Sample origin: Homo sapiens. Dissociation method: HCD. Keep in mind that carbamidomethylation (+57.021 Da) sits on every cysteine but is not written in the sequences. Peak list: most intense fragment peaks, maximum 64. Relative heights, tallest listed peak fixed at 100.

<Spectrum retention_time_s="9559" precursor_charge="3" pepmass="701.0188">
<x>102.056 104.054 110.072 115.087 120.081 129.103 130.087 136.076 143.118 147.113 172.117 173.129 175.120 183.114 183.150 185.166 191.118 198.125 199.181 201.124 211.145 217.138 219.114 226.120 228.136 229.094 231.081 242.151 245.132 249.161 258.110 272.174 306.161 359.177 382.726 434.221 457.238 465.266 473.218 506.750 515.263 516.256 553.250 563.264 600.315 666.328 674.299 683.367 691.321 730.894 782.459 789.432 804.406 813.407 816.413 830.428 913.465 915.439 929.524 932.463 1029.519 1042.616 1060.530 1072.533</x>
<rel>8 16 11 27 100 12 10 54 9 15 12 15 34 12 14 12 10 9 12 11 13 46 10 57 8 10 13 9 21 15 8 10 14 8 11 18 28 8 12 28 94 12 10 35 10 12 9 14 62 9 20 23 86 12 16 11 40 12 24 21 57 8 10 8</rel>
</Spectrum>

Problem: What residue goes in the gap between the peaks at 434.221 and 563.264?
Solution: A difference of 129.043 is observed; it matches glutamate (E), residue mass 129.043.

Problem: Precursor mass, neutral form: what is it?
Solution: The value is 2100.035 Da, the product of (m/z − 1.00728) and 3.

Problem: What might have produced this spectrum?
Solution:
1. MLNNPLFAGNPQLQEQMR	0.99

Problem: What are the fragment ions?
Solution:
175.120 y1+
306.161 y2+
434.221 y3+
563.264 y4+
691.321 y5+
804.406 y6+
932.463 y7+
1029.519 y8+
515.263 y8++
245.132 b2+
359.177 b3+
473.218 b4+
830.428 b7+
1072.533 b10+
674.299 y5-NH3+
915.439 y7-NH3+
506.750 y8-NH3++
553.250 b5-NH3+
666.328 b6-NH3+
813.407 b7-NH3+
217.138 a2+
183.150 internal PL-CO
191.118 internal FA-CO
198.125 internal PQ-CO
211.145 internal PL
219.114 internal FA
226.120 internal PQ
228.136 internal LN
229.094 internal NN
242.151 internal QL
258.110 internal QE
600.315 internal PLFAGN
102.056 immonium E
104.054 immonium M
120.081 immonium F

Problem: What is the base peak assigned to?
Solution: m/z 120.081, ion immonium F, the immonium ion of phenylalanine.

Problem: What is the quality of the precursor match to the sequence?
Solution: From the calculated m/z, 701.0154, an error of +4.8 ppm follows.